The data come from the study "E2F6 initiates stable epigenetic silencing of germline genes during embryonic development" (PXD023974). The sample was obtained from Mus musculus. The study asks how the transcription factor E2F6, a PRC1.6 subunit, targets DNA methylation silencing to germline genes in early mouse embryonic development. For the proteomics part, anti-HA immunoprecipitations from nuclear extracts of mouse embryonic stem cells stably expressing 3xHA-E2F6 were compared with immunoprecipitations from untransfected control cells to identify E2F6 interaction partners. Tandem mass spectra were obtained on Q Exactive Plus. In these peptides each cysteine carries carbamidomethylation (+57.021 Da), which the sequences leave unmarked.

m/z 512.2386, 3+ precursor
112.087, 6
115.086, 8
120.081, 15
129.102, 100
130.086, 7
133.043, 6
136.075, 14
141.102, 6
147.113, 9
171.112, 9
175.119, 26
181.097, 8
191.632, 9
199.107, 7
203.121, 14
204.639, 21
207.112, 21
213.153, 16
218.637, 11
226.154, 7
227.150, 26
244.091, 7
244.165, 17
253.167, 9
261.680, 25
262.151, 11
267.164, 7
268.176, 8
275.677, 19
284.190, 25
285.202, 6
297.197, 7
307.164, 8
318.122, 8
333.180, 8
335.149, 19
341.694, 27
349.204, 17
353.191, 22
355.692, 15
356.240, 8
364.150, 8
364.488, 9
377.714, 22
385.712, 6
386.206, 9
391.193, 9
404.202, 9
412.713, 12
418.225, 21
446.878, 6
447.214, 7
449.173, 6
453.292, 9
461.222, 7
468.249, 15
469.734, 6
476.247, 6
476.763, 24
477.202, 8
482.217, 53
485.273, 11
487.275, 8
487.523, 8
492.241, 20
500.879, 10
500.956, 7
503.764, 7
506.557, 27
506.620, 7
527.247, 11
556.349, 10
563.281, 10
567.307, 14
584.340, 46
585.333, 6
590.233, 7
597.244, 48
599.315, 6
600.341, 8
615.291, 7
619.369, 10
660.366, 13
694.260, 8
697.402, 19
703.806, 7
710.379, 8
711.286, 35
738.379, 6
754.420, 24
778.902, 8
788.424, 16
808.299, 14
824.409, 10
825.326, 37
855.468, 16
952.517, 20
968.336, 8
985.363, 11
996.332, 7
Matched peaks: imm. R-NH3 at 112.09; imm. F at 120.08; imm. C(cam) at 133.04; y1 at 175.12; b4-NH3^2 at 218.64; b4^2 at 227.15; b5-NH3^2 at 267.16; b2-NH3 at 268.18; b5^2 at 275.68; b2 at 285.20; y2-NH3 at 318.12; y2 at 335.15; b6^2 at 355.69; b3 at 356.24; b7-NH3^2 at 404.20; b7^2 at 412.71; b4 at 453.29; b8-NH3^2 at 461.22; b8^2 at 469.73; y3 at 482.22; precursor-NH3^3 at 506.56; b9^2 at 527.25; y9^2 at 590.23; y4 at 597.24; y5-NH3 at 694.26; y11^2 at 703.81; b6 at 710.38; y5 at 711.29; y6-NH3 at 808.30; y6 at 825.33; y7-NH3 at 968.34; y7 at 985.36
Possible identities:
- KRAPPCNNDFCR (99%)
Calculated monoisotopic mass: 1533.6929 Da | Precursor mass error: +0.7 ppm | Bond coverage: 11 of 11 | Source protein: MAX gene-associated protein (Mga, A2AWL7) | Protein positions: 1039-1050 | Taxon: Mus musculus | Order taken from the database: none